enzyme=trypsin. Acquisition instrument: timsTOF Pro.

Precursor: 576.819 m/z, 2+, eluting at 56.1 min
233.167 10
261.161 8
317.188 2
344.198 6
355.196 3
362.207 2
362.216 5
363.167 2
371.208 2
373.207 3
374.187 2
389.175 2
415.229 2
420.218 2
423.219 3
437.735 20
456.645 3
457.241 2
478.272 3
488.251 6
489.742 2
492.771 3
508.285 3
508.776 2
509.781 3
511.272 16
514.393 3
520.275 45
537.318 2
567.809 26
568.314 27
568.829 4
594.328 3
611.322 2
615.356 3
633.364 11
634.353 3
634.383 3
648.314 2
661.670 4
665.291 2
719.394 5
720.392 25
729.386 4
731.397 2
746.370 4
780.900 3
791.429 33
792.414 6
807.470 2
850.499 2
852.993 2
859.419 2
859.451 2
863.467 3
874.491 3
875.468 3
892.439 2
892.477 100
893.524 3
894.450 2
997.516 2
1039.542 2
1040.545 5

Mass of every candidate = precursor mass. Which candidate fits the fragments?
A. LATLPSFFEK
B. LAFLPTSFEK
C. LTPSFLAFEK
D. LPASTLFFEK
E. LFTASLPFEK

Option: E; peptide: LFTASLPFEK. For the b and y ions, the match counts are 3 for A, 3 for B, 3 for C, 3 for D and 10 for E.

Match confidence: 0.99
What each peak is:
892.48,y8
520.28,b5
791.43,y7
568.31,precursor-H2O^2+ isotope
567.81,precursor-H2O^2+
720.39,y6
437.74,y8-H2O^2+
511.27,y9-H2O^2+
633.36,b6
233.17,a2
261.16,b2
344.20,b3-H2O
373.21,int(TASL)
615.36,b6-H2O
423.22,y3
415.23,b4-H2O
317.19,y5^2+
1039.54,y9
362.21,b3